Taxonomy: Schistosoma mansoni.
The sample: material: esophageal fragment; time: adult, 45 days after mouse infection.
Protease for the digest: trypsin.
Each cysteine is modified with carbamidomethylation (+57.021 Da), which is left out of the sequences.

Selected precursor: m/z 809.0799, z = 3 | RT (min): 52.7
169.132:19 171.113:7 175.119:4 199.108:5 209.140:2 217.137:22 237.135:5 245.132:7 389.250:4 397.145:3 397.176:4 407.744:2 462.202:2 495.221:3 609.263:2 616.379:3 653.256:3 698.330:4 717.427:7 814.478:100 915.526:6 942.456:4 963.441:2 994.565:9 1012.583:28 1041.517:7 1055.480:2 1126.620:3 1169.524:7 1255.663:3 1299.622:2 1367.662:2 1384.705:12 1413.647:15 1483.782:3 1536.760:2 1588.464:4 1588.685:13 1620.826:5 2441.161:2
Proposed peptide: IMTSCLVHVEENPTPTNITLR (very high)
Formula: C103H173N29O34S2
Calculated monoisotopic mass: 2424.2141 Da
Precursor error: +1.5 ppm
Matched intensity: 81%
Bond coverage: 13 of 20
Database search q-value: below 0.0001
Precursor neutral mass: 2424.218 Da
Residues the ladder does not order: I1-M2, T3-V7, N17-I18, T19-L20
Matched peaks: 175.119 [y1]; 389.250 [y3]; 616.379 [y5]; 717.427 [y6]; 814.478 [y7]; 407.744 [y7^2+]; 915.526 [y8]; 1012.583 [y9]; 1126.620 [y10]; 1255.663 [y11]; 1384.705 [y12]; 1483.782 [y13]; 1620.826 [y14]; 245.132 [b2]; 942.456 [b8]; 1041.517 [b9]; 1299.622 [b11]; 1413.647 [b12]; 994.565 [y9-H2O]; 1367.662 [y12-NH3]; 698.330 [b12-H2O^2+]; 217.137 [a2]; 171.113 [internal PT-CO]; 199.108 [internal PT]; 209.140 [internal VH-CO]; 237.135 [internal VH]; 462.202 [internal TSCL]; 495.221 [internal HVEE]